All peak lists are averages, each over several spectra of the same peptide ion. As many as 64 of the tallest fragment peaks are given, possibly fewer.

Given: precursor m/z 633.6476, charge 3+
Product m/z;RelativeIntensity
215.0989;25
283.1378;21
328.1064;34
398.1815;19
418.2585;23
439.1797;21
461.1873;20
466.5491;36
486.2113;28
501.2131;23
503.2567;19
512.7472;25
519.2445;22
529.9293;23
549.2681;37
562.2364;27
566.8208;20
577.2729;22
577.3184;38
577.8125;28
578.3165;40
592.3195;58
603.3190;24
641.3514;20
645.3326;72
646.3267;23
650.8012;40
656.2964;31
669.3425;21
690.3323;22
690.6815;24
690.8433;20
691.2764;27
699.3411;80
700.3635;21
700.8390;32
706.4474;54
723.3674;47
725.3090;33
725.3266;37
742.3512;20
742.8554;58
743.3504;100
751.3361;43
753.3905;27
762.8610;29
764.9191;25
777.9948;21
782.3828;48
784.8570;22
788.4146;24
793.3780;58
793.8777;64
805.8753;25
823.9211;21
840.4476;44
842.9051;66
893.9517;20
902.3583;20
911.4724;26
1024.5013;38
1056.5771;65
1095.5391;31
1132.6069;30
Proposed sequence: DVVTSPFEELHGATLFH, probability 0.99
PTMs: none
Monoisotopic mass: 1897.9210 Da
Peak identities: 215.10 b2; 512.75 y9^2; 577.27 y10^2; 645.33 y6; 646.33 y6+i; 650.80 y11^2; 656.30 b12^2; 690.33 y12-H2O^2; 690.84 y12-H2O^2+i; 699.34 y12^2; 742.35 b14^2; 742.86 y13^2; 743.35 y13^2+i; 782.38 y7; 793.38 y14^2; 793.88 y14^2+i; 842.91 y15^2; 1024.50 y9

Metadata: Origin (species): Zea mays. Ions fragmented via CID.